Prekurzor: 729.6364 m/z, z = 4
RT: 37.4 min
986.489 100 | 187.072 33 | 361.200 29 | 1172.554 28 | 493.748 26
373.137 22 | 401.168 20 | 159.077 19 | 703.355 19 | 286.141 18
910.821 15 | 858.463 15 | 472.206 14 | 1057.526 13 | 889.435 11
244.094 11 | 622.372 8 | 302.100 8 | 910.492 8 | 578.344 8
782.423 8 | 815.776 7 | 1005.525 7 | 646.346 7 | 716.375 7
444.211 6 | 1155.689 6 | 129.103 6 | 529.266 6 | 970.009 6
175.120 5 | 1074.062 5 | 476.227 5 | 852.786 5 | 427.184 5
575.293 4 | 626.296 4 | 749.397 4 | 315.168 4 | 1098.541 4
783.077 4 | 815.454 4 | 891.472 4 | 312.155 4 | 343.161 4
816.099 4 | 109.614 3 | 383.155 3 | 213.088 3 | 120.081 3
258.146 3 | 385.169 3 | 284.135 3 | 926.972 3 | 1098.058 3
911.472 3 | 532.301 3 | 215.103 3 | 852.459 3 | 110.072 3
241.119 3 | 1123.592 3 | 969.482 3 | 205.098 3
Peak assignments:
- 187.072: b(2)
- 159.077: a(2)
- 910.821: y(26)^3+ iso1
- 858.463: y(24)^3+
- 472.206: b(5)
- 244.094: b(3)
- 622.372: y(5)
- 910.492: y(26)^3+
- 782.423: y(15)^2+
- 1005.525: y(19)^2+
- 716.375: y(20)^3+
- 444.211: a(5)
- 970.009: y(18)^2+
- 175.120: y(1)
- 1074.062: y(20)^2+
- 749.397: y(21)^3+
- 315.168: a(4)
- 815.454: y(23)^3+
- 891.472: y(25)^3+
- 343.161: b(4)
- 120.081: Imm-F
- 926.972: b(18)^2+
- 1098.058: b(22)^2+
- 532.301: y(10)^2+
- 110.072: Imm-H
- 1123.592: y(21)^2+
First choice: DAGVEVVVHAFLDGRDTAPTSGVGYVKR
Confidence: probable
Alternative assignments: none
Modifications: none; Chemical formula: C128H203N37O41; Monoisotopic mass: 2914.4937 Da; Precursor error: +7.8 ppm; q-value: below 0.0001; Precursor neutral mass: 2914.516 Da; Order not shown by the fragments: D1-A2, F11-D13, G14-A18, P19-G22, G24-K27
Likely interfering peptide: DAVDAPWGAVDWR (2+, m/z 729.35): b(3) 286.141, y(2) 361.200, b(4) 401.168, y(3) 476.227, y(4) 575.293, y(6) 703.355, y(7) 889.435, y(8) 986.489, y(9) 1057.526, y(10) 1172.554

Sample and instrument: The study's record names Nitratidesulfovibrio vulgaris str. Hildenborough and Methanococcus maripaludis S2. Experimental condition: material: whole cells; medium: CCMA medium, anaerobic, 37 °C; time: stationary phase. Digestion protease: trypsin. Setup: Orbitrap Exploris 480, HCD.